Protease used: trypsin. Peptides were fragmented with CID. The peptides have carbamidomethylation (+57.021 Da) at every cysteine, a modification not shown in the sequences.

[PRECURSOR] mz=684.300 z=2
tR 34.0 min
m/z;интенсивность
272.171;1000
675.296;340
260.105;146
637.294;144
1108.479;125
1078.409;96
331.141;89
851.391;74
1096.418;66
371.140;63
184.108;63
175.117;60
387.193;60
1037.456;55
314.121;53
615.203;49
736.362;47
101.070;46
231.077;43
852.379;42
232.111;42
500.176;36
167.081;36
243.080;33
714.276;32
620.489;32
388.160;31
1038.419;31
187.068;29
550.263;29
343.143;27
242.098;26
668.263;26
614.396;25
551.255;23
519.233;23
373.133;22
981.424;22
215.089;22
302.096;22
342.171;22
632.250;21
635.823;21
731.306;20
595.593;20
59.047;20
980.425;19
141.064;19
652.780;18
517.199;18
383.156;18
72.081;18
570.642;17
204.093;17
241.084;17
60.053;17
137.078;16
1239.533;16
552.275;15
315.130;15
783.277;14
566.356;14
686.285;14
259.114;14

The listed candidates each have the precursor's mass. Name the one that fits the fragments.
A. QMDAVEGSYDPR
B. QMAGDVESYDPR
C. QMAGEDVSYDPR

C, sequence QMAGEDVSYDPR. b and y ions matched: 10 for A, 15 for B and 18 for C.

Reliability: confident
Ions assigned: y2 = 272.171, precursor-H2O^2 = 675.296, b2 = 260.105, y5 = 637.294, y10 = 1108.479, b10-H2O = 1078.409, b3 = 331.141, y7 = 851.391, b10 = 1096.418, b4-NH3 = 371.140, y1 = 175.117, y3 = 387.193, y9 = 1037.456, b3-NH3 = 314.121, b6-NH3 = 615.203, y6 = 736.362, a1 = 101.070, a2 = 232.111, b5-NH3 = 500.176, b2-NH3 = 243.080, b7-NH3 = 714.276, b4 = 388.160, y4 = 550.263, b2-H2O = 242.098, y9^2 = 519.233, int. AGED = 373.133, y8 13C = 981.424, int. GED = 302.096, b7 = 731.306, y8 = 980.425, b5 = 517.199, immonium V = 72.081, y11 = 1239.533